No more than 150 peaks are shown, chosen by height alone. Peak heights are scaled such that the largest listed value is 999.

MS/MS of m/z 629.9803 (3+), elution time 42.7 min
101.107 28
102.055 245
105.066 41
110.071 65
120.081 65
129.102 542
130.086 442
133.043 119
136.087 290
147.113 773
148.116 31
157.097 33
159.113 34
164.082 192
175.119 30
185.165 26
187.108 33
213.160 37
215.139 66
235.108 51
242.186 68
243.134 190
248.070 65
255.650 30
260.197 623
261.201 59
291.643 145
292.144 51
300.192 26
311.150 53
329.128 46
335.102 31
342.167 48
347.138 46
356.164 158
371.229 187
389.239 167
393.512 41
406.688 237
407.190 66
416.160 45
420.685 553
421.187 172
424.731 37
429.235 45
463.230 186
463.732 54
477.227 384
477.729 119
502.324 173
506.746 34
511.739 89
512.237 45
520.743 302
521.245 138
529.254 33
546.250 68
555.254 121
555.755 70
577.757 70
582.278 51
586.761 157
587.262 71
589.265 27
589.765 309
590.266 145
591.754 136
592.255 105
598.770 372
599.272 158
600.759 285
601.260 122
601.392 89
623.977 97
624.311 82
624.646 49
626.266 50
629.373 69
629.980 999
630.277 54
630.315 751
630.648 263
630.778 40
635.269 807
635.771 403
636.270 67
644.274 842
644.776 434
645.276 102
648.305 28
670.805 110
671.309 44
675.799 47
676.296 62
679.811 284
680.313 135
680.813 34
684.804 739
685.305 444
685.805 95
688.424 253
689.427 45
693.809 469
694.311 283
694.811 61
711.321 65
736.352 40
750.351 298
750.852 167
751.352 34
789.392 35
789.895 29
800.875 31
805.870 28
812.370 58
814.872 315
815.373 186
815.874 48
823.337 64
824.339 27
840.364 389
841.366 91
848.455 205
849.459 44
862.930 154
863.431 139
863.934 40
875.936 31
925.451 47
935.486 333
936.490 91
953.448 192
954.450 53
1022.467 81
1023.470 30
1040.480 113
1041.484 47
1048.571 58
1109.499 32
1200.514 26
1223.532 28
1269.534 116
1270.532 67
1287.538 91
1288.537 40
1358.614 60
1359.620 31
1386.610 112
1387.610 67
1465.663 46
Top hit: [Delta:H(2)C(2)]-HFRDEELSC[Carbamidomethyl]SVLELK (moderate)
Precursor neutral mass: 1886.919 Da
Fragment ions: imm K at 101.107, imm E at 102.055, imm H at 110.071, imm F at 120.081, y1-H2O at 129.102, y1-NH3 at 130.086, imm C(cam) at 133.043, a1 at 136.087, y1 at 147.113, y1 iso1 at 148.116, int SV-CO at 159.113, b1 at 164.082, int VL-CO at 185.165, int SV at 187.108, int VL at 213.160, int EL-CO at 215.139, y2-H2O at 242.186, int EL at 243.134, int SC[Carbamidomethyl] at 248.070, y2 at 260.197, y2 iso1 at 261.201, b4++ at 291.643, b4++ iso1 at 292.144, int SVL at 300.192, b2 at 311.150, int C[Carbamidomethyl]SV-H2O at 329.128, int SC[Carbamidomethyl]S at 335.102, int C[Carbamidomethyl]SV at 347.138, b5++ at 356.164, y3-H2O at 371.229, y3 at 389.239, b6++ at 420.685, b6++ iso1 at 421.187, y7++ at 424.731, int SVLE at 429.235, b7++ at 477.227, b7++ iso1 at 477.729, y4 at 502.324, b8-H2O++ at 511.739, b8-H2O++ iso1 at 512.237, b8++ at 520.743, b8++ iso1 at 521.245, b4 at 582.278, b9-H2O++ at 591.754, b9-H2O++ iso1 at 592.255, b9++ at 600.759, b9++ iso1 at 601.260, y5 at 601.392, p-H2O+++ at 623.977, p-H2O+++ iso1 at 624.311, p-H2O+++ iso2 at 624.646, p+++ at 629.980, p+++ iso1 at 630.315, p+++ iso2 at 630.648, b10-H2O++ at 635.269, b10-H2O++ iso1 at 635.771, b10-H2O++ iso2 at 636.270, b10++ at 644.274, b10++ iso1 at 644.776, b10++ iso2 at 645.276, b11-H2O++ at 684.804, b11-H2O++ iso1 at 685.305, b11-H2O++ iso2 at 685.805, y6 at 688.424, y6 iso1 at 689.427, b11++ at 693.809, b11++ iso1 at 694.311, b11++ iso2 at 694.811, b5 at 711.321, b12++ at 750.351, b12++ iso1 at 750.852, b12++ iso2 at 751.352, y13++ at 789.392, y13++ iso1 at 789.895, b13-H2O++ at 805.870, a6 at 812.370, b13++ at 814.872, b13++ iso1 at 815.373, b13++ iso2 at 815.874, b6-NH3 at 823.337, b6-NH3 iso1 at 824.339, b6 at 840.364, b6 iso1 at 841.366, y7 at 848.455, y7 iso1 at 849.459, y14++ at 862.930, y14++ iso1 at 863.431, y14++ iso2 at 863.934, a7 at 925.451, y8 at 935.486, y8 iso1 at 936.490, b7 at 953.448, b7 iso1 at 954.450, b8-H2O at 1022.467, b8-H2O iso1 at 1023.470, b8 at 1040.480, b8 iso1 at 1041.484, y9 at 1048.571, b9 at 1200.514, b10-H2O at 1269.534, b10-H2O iso1 at 1270.532, b10 at 1287.538, b10 iso1 at 1288.537, a11 at 1358.614, a11 iso1 at 1359.620, b11 at 1386.610, b11 iso1 at 1387.610

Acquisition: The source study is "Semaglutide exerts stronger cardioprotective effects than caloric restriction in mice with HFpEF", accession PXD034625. The analysed material came from Mus musculus. Sample details: material: blood plasma. Digestion protease: trypsin. For these spectra the fragmentation method was HCD.